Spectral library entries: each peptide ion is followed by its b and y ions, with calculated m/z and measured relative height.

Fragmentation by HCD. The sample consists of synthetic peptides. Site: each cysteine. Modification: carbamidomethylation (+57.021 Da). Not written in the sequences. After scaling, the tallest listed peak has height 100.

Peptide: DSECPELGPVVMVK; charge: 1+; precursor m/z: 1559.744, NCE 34
147.113(5) <y(1)+>,
246.181(6) <y(2)+>,
332.109(8) <b(3)+>,
377.222(30) <y(3)+>,
476.290(34) <y(4)+>,
492.139(39) <b(4)+>,
589.192(7) <b(5)+>,
672.411(80) <y(6)+>,
718.235(30) <b(6)+>,
729.433(100) <y(7)+>,
831.319(35) <b(7)+>,
842.517(38) <y(8)+>,
888.340(34) <b(8)+>,
1068.612(39) <y(10)+>,
1084.462(15) <b(10)+>,
1183.530(12) <b(11)+>,
1228.643(6) <y(11)+>

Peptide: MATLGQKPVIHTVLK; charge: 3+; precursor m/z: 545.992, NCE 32
147.113(69) <y(1)+>,
203.085(62) <b(2)+>,
260.197(23) <y(2)+>,
304.133(38) <b(3)+>,
359.265(8) <y(3)+>,
453.792(15) <y(8)++>,
460.313(19) <y(4)+>,
517.840(15) <y(9)++>,
588.832(8) <b(11)++>,
597.372(27) <y(5)+>,
610.380(69) <y(11)++>,
639.355(8) <b(12)++>,
666.922(46) <y(12)++>,
710.456(15) <y(6)+>,
717.446(100) <y(13)++>,
752.964(69) <y(14)++>,
809.524(4) <y(7)+>,
906.577(88) <y(8)+>,
1034.672(8) <y(9)+>,
1219.752(4) <y(11)+>

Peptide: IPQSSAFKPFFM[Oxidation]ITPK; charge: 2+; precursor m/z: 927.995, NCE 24
244.166(100) <y(2)+>,
859.467(33) <b(8)+>,
871.453(100) <y(15)++>,
996.522(67) <y(8)+>

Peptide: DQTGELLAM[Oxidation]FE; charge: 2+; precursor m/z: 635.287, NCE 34
148.060(68) <y(1)+>,
244.093(53) <b(2)+>,
295.129(100) <y(2)+>,
345.140(14) <b(3)+>,
402.162(4) <b(4)+>,
442.164(29) <y(3)+>,
513.201(20) <y(4)+>,
531.205(13) <b(5)+>,
626.285(16) <y(5)+>,
644.289(15) <b(6)+>,
739.370(13) <y(6)+>,
757.373(11) <b(7)+>,
828.410(14) <b(8)+>,
975.445(5) <b(9)+>,
1026.481(3) <y(9)+>

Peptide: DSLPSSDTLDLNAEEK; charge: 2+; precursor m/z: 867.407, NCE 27
147.113(1) <y(1)+>,
203.066(4) <b(2)+>,
276.155(3) <y(2)+>,
316.150(2) <b(3)+>,
405.198(2) <y(3)+>,
476.235(3) <y(4)+>,
590.278(4) <y(5)+>,
703.362(5) <y(6)+>,
709.836(100) <y(13)++>,
766.378(9) <y(14)++>,
818.389(8) <y(7)+>,
931.473(5) <y(8)+>,
1032.521(6) <y(9)+>,
1147.548(5) <y(10)+>,
1234.580(8) <y(11)+>,
1321.612(7) <y(12)+>,
1418.665(25) <y(13)+>

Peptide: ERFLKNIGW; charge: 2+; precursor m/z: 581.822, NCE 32
205.097(59) <y(1)+>,
262.119(100) <y(2)+>,
286.151(14) <b(2)+>,
337.703(4) <b(5)++>,
375.203(14) <y(3)+>,
394.724(59) <b(6)++>,
433.219(10) <b(3)+>,
451.266(51) <b(7)++>,
479.777(33) <b(8)++>,
517.301(29) <y(8)++>,
546.303(49) <b(4)+>,
617.341(12) <y(5)+>,
674.398(98) <b(5)+>,
730.425(2) <y(6)+>,
788.441(78) <b(6)+>,
877.493(4) <y(7)+>,
901.525(37) <b(7)+>,
958.547(33) <b(8)+>

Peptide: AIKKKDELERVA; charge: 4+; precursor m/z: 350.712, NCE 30
185.128(19) <b(2)+>,
189.123(9) <y(2)+>,
342.724(19) <b(6)++>,
345.224(80) <y(3)+>,
363.208(6) <y(9)+++>,
404.575(66) <b(10)+++>,
407.245(16) <b(7)++>,
437.598(10) <b(11)+++>,
443.601(5) <y(11)+++>,
463.787(8) <b(8)++>,
474.267(100) <y(4)+>,
544.309(16) <y(9)++>,
587.351(12) <y(5)+>,
606.359(6) <b(10)++>,
608.356(10) <y(10)++>,
831.421(8) <y(7)+>

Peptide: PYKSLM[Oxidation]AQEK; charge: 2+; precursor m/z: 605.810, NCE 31
147.113(19) <y(1)+>,
261.123(52) <b(2)+>,
276.155(10) <y(2)+>,
389.218(18) <b(3)+>,
404.214(6) <y(3)+>,
475.251(15) <y(4)+>,
475.752(45) <y(8)++>,
476.250(34) <b(4)+>,
557.284(34) <y(9)++>,
589.334(4) <b(5)+>,
622.286(15) <y(5)+>,
735.371(19) <y(6)+>,
736.370(8) <b(6)+>,
807.407(6) <b(7)+>,
822.403(100) <y(7)+>,
935.466(7) <b(8)+>,
950.498(80) <y(8)+>,
1064.508(8) <b(9)+>,
1113.561(24) <y(9)+>

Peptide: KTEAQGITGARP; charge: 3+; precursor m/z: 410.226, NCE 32
116.071(4) <y(1)+>,
230.150(2) <b(2)+>,
251.143(9) <y(5)++>,
272.172(3) <y(2)+>,
279.648(5) <b(5)++>,
308.158(3) <b(6)++>,
343.209(10) <y(3)+>,
359.193(3) <b(3)+>,
400.230(53) <y(4)+>,
415.224(2) <b(8)++>,
430.230(8) <b(4)+>,
501.278(100) <y(5)+>,
558.288(3) <b(5)+>,
614.362(2) <y(6)+>,
615.310(27) <b(6)+>,
671.383(6) <y(7)+>,
728.394(3) <b(7)+>

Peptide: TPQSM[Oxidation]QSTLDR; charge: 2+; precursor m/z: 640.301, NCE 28
175.119(13) <y(1)+>,
199.108(12) <b(2)+>,
290.146(8) <y(2)+>,
327.166(4) <b(3)+>,
403.230(6) <y(3)+>,
414.198(6) <b(4)+>,
433.705(2) <y(7)++>,
504.278(9) <y(4)+>,
541.251(17) <y(9)++>,
561.234(4) <b(5)+>,
589.777(100) <y(10)++>,
591.310(18) <y(5)+>,
689.292(4) <b(6)+>,
719.368(15) <y(6)+>,
776.324(1) <b(7)+>,
866.404(10) <y(7)+>,
953.436(29) <y(8)+>,
990.456(1) <b(9)+>,
1081.494(16) <y(9)+>,
1105.483(4) <b(10)+>

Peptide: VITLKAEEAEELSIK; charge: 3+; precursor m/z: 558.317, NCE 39
147.113(100) <y(1)+>,
213.160(43) <b(2)+>,
260.197(35) <y(2)+>,
314.207(7) <b(3)+>,
347.229(51) <y(3)+>,
460.313(38) <y(4)+>,
589.356(29) <y(5)+>,
623.830(41) <y(11)++>,
680.372(5) <y(12)++>,
718.398(22) <y(6)+>,
730.896(13) <y(13)++>,
789.435(28) <y(7)+>,
884.509(4) <b(8)+>,
918.478(22) <y(8)+>,
1047.520(32) <y(9)+>,
1118.558(71) <y(10)+>,
1246.652(18) <y(11)+>

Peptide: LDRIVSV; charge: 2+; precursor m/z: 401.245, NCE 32
118.086(75) <y(1)+>,
205.118(98) <y(2)+>,
229.118(5) <b(2)+>,
249.655(2) <b(4)++>,
342.706(3) <b(6)++>,
385.219(100) <b(3)+>,
498.303(75) <b(4)+>,
573.372(20) <y(5)+>,
597.372(89) <b(5)+>,
684.404(54) <b(6)+>,
688.399(64) <y(6)+>

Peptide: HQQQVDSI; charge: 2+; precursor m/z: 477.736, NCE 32
110.071(32) <imm. H>,
132.102(41) <y(1)+>,
219.134(58) <y(2)+>,
261.625(10) <b(4)++>,
266.125(45) <b(2)+>,
334.161(5) <y(3)+>,
394.183(28) <b(3)+>,
522.242(100) <b(4)+>,
621.310(49) <b(5)+>,
736.337(63) <b(6)+>,
823.369(22) <b(7)+>

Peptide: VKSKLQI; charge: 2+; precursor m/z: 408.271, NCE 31
132.102(16) <y(1)+>,
228.171(12) <b(2)+>,
260.160(20) <y(2)+>,
315.203(3) <b(3)+>,
342.724(2) <b(6)++>,
358.737(31) <y(6)++>,
373.245(13) <y(3)+>,
443.298(2) <b(4)+>,
501.340(9) <y(4)+>,
556.382(4) <b(5)+>,
588.372(100) <y(5)+>,
684.440(5) <b(6)+>,
716.466(54) <y(6)+>